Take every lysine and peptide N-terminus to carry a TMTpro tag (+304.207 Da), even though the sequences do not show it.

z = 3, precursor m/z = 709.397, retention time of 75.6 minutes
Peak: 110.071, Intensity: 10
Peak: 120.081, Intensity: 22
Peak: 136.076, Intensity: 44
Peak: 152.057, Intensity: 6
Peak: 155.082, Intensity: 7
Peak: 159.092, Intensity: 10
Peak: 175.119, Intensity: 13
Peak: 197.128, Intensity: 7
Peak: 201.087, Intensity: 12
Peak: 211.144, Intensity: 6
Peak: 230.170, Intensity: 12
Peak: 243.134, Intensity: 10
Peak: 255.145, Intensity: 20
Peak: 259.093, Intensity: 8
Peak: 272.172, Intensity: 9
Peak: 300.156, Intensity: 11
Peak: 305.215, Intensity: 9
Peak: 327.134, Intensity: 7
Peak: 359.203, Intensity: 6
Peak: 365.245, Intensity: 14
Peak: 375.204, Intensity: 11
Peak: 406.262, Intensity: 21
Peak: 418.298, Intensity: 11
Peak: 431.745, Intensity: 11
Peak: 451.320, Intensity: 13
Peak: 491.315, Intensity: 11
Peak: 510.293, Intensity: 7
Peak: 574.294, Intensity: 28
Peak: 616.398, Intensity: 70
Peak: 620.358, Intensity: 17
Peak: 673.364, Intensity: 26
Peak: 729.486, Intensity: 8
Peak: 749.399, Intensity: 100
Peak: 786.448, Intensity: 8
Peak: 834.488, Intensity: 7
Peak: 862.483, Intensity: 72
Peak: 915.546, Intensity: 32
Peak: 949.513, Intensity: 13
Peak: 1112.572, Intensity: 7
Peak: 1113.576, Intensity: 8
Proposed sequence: TPLIADVYYIVGGTSPR
Estimated confidence: 0.99
PTMs: only the fixed ones | Calculated mass: 2125.1744 Da | Cleavages seen: 12 of 16 | Species: Homo sapiens | Neutral mass: 2125.169 Da | Order taken from the database: P2-L3, A5-D6, G12-T14
Fragment assignments:
616.398  b3
136.076  imm(Y)
915.546  b6
574.294  y6
673.364  y7
406.262  b1
255.145  y2-NH3
949.513  y9
175.119  y1
300.156  internal IAD
272.172  y2
305.215  whole tag
729.486  b4
1113.576  y10 13C
786.448  y8
327.134  internal YY
1112.572  y10
510.293  internal PLIAD
211.144  internal PL
359.203  y3

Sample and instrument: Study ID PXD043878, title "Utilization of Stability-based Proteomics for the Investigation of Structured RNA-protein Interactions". Sample species: Homo sapiens. Conditions of this sample: strain: LNCaP; material: nuclear lysate. Proteins were cut into peptides with trypsin. Precursors were fragmented using HCD; instrument: Orbitrap Exploris 480.